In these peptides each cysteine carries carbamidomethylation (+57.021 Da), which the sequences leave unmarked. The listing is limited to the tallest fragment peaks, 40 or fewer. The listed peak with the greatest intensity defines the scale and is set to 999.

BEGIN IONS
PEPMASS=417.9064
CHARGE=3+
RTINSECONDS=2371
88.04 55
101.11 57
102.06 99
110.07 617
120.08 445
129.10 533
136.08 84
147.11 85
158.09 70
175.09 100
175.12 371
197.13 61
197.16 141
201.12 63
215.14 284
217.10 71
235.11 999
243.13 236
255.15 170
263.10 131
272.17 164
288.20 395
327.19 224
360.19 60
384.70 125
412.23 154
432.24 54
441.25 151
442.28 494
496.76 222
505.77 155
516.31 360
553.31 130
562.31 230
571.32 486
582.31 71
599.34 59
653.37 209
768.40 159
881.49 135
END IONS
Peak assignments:
ion	m/z
y1	175.12
y2	288.20
y4	516.31
y5	653.37
y5++	327.19
y6	768.40
y6++	384.70
y7	881.49
y7++	441.25
y8++	505.77
y9++	562.31
b5	599.34
y1-NH3	158.09
y7-H2O++	432.24
y8-H2O++	496.76
y9-H2O++	553.31
b5-NH3	582.31
b6-NH3++	360.19
a1	101.11
prec-NH3+++	412.23
int LE-CO	215.14
int LE	243.13
imm. D	88.04
imm. E	102.06
imm. H	110.07
Candidate peptides:
* KLELDHVELR, near certain
PTMs: none | Formula: C55H94N16O17 | Mass error: -0.7 ppm | Backbone bonds with an ion: 8 of 9 | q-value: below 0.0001 | Organism: Myxococcus xanthus | Precursor neutral mass: 1250.697 Da | Order taken from the database: V7-E8

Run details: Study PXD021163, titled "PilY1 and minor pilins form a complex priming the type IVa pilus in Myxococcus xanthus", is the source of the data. This one is from Myxococcus xanthus DK 1622. Sample conditions: strain: DK1622 derivative. Enzyme used for proteolysis: trypsin. Measurements were performed with Q Exactive as the instrument.